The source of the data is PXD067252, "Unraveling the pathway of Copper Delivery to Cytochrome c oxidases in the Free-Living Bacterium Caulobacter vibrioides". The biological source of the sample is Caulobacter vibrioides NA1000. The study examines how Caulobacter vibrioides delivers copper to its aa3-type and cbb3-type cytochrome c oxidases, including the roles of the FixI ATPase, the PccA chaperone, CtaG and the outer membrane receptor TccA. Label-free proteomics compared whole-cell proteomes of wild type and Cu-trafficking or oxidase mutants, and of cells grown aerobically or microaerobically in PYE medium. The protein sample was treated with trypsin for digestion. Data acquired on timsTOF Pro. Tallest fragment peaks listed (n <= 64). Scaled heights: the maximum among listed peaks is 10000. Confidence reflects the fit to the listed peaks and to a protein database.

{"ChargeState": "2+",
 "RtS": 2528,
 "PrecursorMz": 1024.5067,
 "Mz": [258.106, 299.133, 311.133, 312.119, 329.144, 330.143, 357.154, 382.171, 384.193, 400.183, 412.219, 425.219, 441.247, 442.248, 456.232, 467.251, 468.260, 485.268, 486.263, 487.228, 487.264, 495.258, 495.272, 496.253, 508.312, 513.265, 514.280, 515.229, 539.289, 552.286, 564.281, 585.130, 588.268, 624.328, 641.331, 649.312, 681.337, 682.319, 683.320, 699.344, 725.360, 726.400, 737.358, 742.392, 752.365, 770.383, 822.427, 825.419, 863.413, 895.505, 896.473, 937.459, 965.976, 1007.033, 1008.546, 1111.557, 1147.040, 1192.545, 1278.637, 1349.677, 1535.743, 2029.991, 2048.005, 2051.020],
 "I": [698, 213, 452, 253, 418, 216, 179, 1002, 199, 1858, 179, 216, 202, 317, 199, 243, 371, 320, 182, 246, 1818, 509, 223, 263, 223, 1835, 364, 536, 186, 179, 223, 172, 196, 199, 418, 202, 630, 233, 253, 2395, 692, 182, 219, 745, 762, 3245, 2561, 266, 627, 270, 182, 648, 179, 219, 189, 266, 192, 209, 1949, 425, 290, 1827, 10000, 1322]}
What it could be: {"EQAALWAPMLDPTHPGWK": 0.99}
Modified residues: none; Chemical formula: C95H138N24O25S; Monoisotopic mass: 2046.9986 Da; Intensity explained: 74%; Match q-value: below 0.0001; Protein match: Histidine phosphotransferase ShpA (shpA, A0A0H3C8T5); Species: Caulobacter vibrioides; Order taken from the database: E1-Q2, P8-L10, P15-K18
Identified fragments: 258.106 b(2), 311.133 b(3)-H2O, 312.119 b(3)-NH3, 329.144 b(3), 382.171 b(4)-H2O, 400.183 b(4), 468.260 int. LWAP, 485.268 a(5), 487.264 y(4), 495.258 b(5)-H2O, 513.265 b(5), 624.328 y(5), 681.337 b(6)-H2O, 682.319 b(6)-NH3, 699.344 b(6), 725.360 y(6), 742.392 a(7), 752.365 b(7)-H2O, 770.383 b(7), 822.427 y(7), 937.459 y(8), 1111.557 b(10), 1278.637 y(11), 1349.677 y(12), 1535.743 y(13), 2048.005 parent